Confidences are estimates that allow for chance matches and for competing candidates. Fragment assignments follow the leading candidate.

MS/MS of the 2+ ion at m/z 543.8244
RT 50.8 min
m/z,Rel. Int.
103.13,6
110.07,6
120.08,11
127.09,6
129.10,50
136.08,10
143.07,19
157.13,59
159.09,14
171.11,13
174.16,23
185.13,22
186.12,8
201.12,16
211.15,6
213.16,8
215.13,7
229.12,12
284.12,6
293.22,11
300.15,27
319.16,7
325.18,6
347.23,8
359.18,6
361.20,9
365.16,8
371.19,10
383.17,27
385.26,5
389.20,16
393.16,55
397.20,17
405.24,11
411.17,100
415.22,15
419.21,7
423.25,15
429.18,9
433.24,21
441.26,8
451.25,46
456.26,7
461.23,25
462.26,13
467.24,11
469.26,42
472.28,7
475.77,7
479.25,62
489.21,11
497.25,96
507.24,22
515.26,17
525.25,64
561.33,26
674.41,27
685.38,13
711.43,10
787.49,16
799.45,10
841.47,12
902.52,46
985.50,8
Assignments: y3 at 347.23, y4 at 462.26, y5 at 561.33, y6 at 674.41, y7 at 787.49, y8 at 902.52, b2 at 185.13, b3 at 300.15, y1-H2O at 129.10, a2 at 157.13
Likeliest peptide: ALDLIVDSIK 0.99
Chemical formula: C49H87N11O16; Matched intensity: 23%; Backbone bonds with an ion: 6 of 9; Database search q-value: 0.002; Observed mass: 1085.634 Da; Peptide ends: one end was not made by the enzyme

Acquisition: The peptides come from proteins digested with trypsin.